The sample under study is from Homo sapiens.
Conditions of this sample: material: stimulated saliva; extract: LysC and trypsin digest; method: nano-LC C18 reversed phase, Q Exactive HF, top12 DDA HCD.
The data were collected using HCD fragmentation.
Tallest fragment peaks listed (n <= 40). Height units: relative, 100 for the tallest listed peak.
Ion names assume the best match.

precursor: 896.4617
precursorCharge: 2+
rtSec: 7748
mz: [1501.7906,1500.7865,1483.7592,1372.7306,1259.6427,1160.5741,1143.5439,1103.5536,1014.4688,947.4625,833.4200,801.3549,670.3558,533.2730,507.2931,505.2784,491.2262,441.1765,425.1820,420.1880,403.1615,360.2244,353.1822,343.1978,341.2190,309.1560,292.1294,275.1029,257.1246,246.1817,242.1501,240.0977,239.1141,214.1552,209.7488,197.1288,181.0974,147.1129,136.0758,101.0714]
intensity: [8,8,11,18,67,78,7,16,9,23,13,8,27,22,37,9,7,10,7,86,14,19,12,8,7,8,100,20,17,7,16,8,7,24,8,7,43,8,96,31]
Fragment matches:
  147.1129 y1
  246.1817 y2
  360.2244 y3
  507.2931 y4
  670.3558 y5
  833.4200 y6
  947.4625 y7
  1103.5536 y9
  1160.5741 y10
  1259.6427 y11
  1372.7306 y12
  1500.7865 y13
  292.1294 b2
  420.1880 b3
  533.2730 b4
  343.1978 y3-NH3
  1143.5439 y10-NH3
  1483.7592 y13-NH3
  275.1029 b2-NH3
  403.1615 b3-NH3
  505.2784 a4
  214.1552 internal QI-CO
  242.1501 internal QI
  257.1246 internal QQ
  341.2190 internal QIV
  425.1820 internal YFN
  441.1765 internal NYY
  101.0714 imm(Q)
  136.0758 imm(Y)
  1501.7906 y13+i
Assignment: YQQIVGGVNYYFNVK
Estimated confidence: near certain, 99%
Close rivals: nothing close
Modifications: none | Intensity explained: 87% | Bonds covered: 12 of 14 | From protein: Cystatin-D (CST5, P28325) | Protein positions: 75-89 | Species: Homo sapiens | Precursor neutral mass: 1790.909 Da